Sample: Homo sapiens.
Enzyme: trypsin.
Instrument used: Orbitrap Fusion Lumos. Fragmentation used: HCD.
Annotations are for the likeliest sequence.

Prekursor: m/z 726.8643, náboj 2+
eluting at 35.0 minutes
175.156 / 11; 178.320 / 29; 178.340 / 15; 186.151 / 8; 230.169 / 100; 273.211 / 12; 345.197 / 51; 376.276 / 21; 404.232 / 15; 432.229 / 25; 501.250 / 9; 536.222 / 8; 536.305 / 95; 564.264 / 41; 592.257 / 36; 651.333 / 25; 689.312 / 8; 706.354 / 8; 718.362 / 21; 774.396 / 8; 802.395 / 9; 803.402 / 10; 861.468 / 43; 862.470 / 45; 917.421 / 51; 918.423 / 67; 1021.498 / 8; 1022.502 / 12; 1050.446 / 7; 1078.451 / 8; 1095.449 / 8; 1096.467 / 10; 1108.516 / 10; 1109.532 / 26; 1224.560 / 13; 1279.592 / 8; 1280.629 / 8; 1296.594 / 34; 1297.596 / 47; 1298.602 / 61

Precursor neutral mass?
1451.714 Da, obtained as 2 × (m/z − 1.00728).

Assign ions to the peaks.
376.28 y1 +K(tmt), 536.31 y2 +C(cam), 651.33 y3 +D, 861.47 y5 +PL, 1021.50 y6 +C(cam), 345.20 b1 +(tmt)-D, 432.23 b2 +S, 592.26 b3 +C(cam), 689.31 b4 +P, 802.40 b5 +L, 917.42 b6 +D, 404.23 a2, 564.26 a3, 774.40 a5, 230.17 cleaved tag, 862.47 y5 M+1

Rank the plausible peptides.
(tmt)-DSC(cam)PLDC(cam)K(tmt)
P(correct): 99%

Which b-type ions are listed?
b1, b2, b3, b4, b5 and b6.

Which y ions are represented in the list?
y1, y2, y3, y5 and y6.

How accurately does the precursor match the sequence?
The calculated m/z equals 726.8650; accordingly, the error equals -1.0 ppm.